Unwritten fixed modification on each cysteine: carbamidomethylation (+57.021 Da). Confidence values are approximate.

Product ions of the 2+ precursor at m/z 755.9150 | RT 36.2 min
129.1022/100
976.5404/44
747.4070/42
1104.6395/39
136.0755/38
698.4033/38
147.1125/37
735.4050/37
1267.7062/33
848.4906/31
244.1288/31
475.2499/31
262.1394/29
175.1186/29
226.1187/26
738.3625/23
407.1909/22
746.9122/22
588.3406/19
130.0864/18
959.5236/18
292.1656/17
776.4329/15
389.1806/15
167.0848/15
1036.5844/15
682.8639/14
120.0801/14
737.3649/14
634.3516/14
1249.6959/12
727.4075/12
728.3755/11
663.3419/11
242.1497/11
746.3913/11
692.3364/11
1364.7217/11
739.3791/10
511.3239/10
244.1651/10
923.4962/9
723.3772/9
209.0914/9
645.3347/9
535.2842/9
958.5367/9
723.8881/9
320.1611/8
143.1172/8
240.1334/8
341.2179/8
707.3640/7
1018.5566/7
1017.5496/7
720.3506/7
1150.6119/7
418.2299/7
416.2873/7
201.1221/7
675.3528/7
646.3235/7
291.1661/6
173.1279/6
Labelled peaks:
ion	m/z
immonium F	120.0801
y1-H2O	129.1022
y1-NH3	130.0864
immonium Y	136.0755
y1	147.1125
b2-H2O	226.1187
int. QI	242.1497
b2	244.1288
y2	262.1394
int. KY	292.1656
b3-H2O	389.1806
b3	407.1909
y4	418.2299
y5	475.2499
b4	535.2842
y6	588.3406
y11²⁺	634.3516
b5-H2O	645.3347
b5-NH3	646.3235
b5	663.3419
b12²⁺	682.8639
y12²⁺	698.4033
y7	735.4050
precursor-H2O²⁺	746.9122
precursor-NH3²⁺	747.4070
b6	776.4329
y8	848.4906
b7	923.4962
y9-H2O	958.5367
y9-NH3	959.5236
y9	976.5404
b8-H2O	1018.5566
b8	1036.5844
y10	1104.6395
b10	1150.6119
b11	1249.6959
y11	1267.7062
b12	1364.7217
ID: DKYKQIFLGGVDK
Probability correct: 99%
Alternatives: -
Calculated monoisotopic mass: 1509.8191 Da | Precursor mass error: -2.4 ppm | Intensity explained: 76% | Cleavages seen: 12 of 12 | Order taken from the database: none

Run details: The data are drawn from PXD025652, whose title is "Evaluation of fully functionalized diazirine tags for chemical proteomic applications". The sample analysed here came from Homo sapiens. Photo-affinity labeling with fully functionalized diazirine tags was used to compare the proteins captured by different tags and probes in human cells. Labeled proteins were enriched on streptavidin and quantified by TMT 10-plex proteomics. Enzyme used for proteolysis: trypsin. Acquisition: HCD on Orbitrap Fusion Lumos.